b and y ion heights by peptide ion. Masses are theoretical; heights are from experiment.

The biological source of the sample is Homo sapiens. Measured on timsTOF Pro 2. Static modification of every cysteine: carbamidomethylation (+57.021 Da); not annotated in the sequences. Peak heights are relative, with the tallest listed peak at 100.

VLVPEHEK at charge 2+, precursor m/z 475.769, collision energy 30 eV
Mz 213.160 ab 100 ion b2
Mz 413.214 ab 92 ion y3
Mz 542.257 ab 56 ion y4
Mz 639.310 ab 74 ion y5
Mz 738.378 ab 47 ion y6
Mz 851.462 ab 54 ion y7

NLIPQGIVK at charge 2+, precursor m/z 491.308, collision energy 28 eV
Mz 341.218 ab 72 ion b3
Mz 416.287 ab 46 ion y4
Mz 544.345 ab 27 ion y5
Mz 641.398 ab 100 ion y6
Mz 754.482 ab 62 ion y7

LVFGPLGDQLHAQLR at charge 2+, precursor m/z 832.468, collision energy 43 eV
Mz 487.299 ab 48 ion y4
Mz 624.358 ab 100 ion y5
Mz 865.500 ab 41 ion y7
Mz 980.527 ab 21 ion y8
Mz 1037.549 ab 60 ion y9
Mz 1177.636 ab 37 ion b11
Mz 1247.686 ab 56 ion y11

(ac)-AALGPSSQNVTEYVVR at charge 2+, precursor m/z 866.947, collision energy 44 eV
Mz 274.187 ab 52 ion y2
Mz 298.176 ab 94 ion b3
Mz 355.198 ab 81 ion b4
Mz 373.256 ab 89 ion y3
Mz 452.250 ab 57 ion b5
Mz 536.319 ab 100 ion y4
Mz 626.314 ab 55 ion b7
Mz 665.362 ab 92 ion y5
Mz 754.373 ab 41 ion b8
Mz 766.409 ab 100 ion y6
Mz 865.478 ab 41 ion y7
Mz 868.416 ab 45 ion b9
Mz 967.484 ab 42 ion b10
Mz 979.521 ab 14 ion y8
Mz 1068.532 ab 60 ion b11
Mz 1107.579 ab 63 ion y9
Mz 1194.611 ab 58 ion y10
Mz 1281.643 ab 49 ion y11
Mz 1378.696 ab 45 ion y12
Mz 1435.718 ab 61 ion y13
Mz 1548.802 ab 58 ion y14

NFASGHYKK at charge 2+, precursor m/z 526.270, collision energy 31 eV
Mz 333.156 ab 92 ion b3
Mz 438.271 ab 67 ion y3
Mz 632.352 ab 97 ion y5
Mz 719.383 ab 100 ion y6
Mz 777.331 ab 97 ion b7
Mz 790.421 ab 71 ion y7
Mz 937.489 ab 72 ion y8

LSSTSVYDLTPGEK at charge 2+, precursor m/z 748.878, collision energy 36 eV
Mz 389.203 ab 58 ion b4
Mz 430.230 ab 69 ion y4
Mz 476.235 ab 46 ion b5
Mz 531.277 ab 22 ion y5
Mz 575.304 ab 50 ion b6
Mz 644.361 ab 36 ion y6
Mz 759.388 ab 57 ion y7
Mz 853.394 ab 54 ion b8
Mz 922.452 ab 61 ion y8
Mz 966.478 ab 24 ion b9
Mz 1021.520 ab 99 ion y9
Mz 1108.552 ab 100 ion y10
Mz 1209.600 ab 48 ion y11
Mz 1296.632 ab 54 ion y12
Mz 1350.642 ab 54 ion b13
Mz 1383.664 ab 6 ion y13

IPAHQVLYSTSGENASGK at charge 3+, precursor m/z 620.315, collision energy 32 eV
Mz 362.203 ab 57 ion y4
Mz 375.175 ab 92 ion y8^2
Mz 425.699 ab 86 ion y9^2
Mz 476.246 ab 38 ion y5
Mz 505.277 ab 42 ion b9^2
Mz 547.299 ab 100 ion b5
Mz 605.289 ab 53 ion y6
Mz 646.367 ab 68 ion b6
Mz 662.310 ab 49 ion y7
Mz 749.342 ab 49 ion y8
Mz 749.370 ab 39 ion b14^2
Mz 759.451 ab 54 ion b7
Mz 850.390 ab 79 ion y9
Mz 873.426 ab 80 ion y17^2
Mz 922.515 ab 53 ion b8
Mz 937.422 ab 65 ion y10
Mz 1009.547 ab 49 ion b9
Mz 1100.485 ab 23 ion y11
Mz 1213.570 ab 32 ion y12

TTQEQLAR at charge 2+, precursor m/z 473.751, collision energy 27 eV
Mz 246.156 ab 28 ion y2
Mz 359.240 ab 41 ion y3
Mz 460.204 ab 24 ion b4
Mz 487.299 ab 100 ion y4
Mz 616.341 ab 31 ion y5
Mz 701.346 ab 25 ion b6
Mz 744.400 ab 82 ion y6
Mz 845.448 ab 28 ion y7

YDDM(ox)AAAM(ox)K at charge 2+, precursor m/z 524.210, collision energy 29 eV
Mz 279.098 ab 56 ion b2
Mz 365.185 ab 49 ion y3
Mz 394.124 ab 69 ion b3
Mz 507.260 ab 32 ion y5
Mz 541.160 ab 63 ion b4
Mz 612.197 ab 37 ion b5
Mz 654.295 ab 33 ion y6
Mz 683.234 ab 90 ion b6
Mz 754.271 ab 34 ion b7
Mz 769.322 ab 61 ion y7
Mz 884.349 ab 100 ion y8
Mz 901.307 ab 23 ion b8

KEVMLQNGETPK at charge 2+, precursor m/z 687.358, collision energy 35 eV
Mz 488.254 ab 100 ion b4
Mz 773.379 ab 71 ion y7
Mz 886.463 ab 64 ion y8
Mz 1017.503 ab 58 ion y9
Mz 1029.503 ab 51 ion b9

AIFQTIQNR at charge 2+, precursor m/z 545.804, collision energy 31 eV
Mz 289.162 ab 31 ion y2
Mz 417.220 ab 61 ion y3
Mz 530.305 ab 49 ion y4
Mz 561.303 ab 41 ion b5
Mz 631.352 ab 61 ion y5
Mz 759.411 ab 34 ion y6
Mz 906.479 ab 100 ion y7
Mz 1019.563 ab 36 ion y8

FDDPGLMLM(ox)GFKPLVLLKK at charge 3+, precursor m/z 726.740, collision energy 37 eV
Mz 378.130 ab 37 ion b3
Mz 501.376 ab 98 ion y4
Mz 645.288 ab 59 ion b6
Mz 767.467 ab 59 ion y13^2
Mz 810.581 ab 50 ion y7
Mz 824.009 ab 57 ion y14^2
Mz 852.519 ab 100 ion y15^2
Mz 901.046 ab 67 ion y16^2
Mz 958.559 ab 26 ion y17^2
Mz 1016.554 ab 62 ion b18^2
Mz 1142.766 ab 43 ion y10

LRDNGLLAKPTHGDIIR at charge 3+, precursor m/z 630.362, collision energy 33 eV
Mz 270.192 ab 16 ion b2
Mz 385.219 ab 63 ion b3
Mz 406.225 ab 76 ion y7^2
Mz 454.751 ab 100 ion y8^2
Mz 518.799 ab 92 ion y9^2
Mz 556.284 ab 55 ion b5
Mz 573.336 ab 33 ion y5
Mz 610.859 ab 53 ion y11^2
Mz 658.875 ab 96 ion b12^2
Mz 669.368 ab 43 ion b6
Mz 710.394 ab 61 ion y6
Mz 744.900 ab 69 ion b14^2
Mz 782.452 ab 41 ion b7
Mz 801.442 ab 24 ion b15^2
Mz 853.489 ab 60 ion b8
Mz 857.984 ab 87 ion b16^2
Mz 908.495 ab 60 ion y8
Mz 981.584 ab 69 ion b9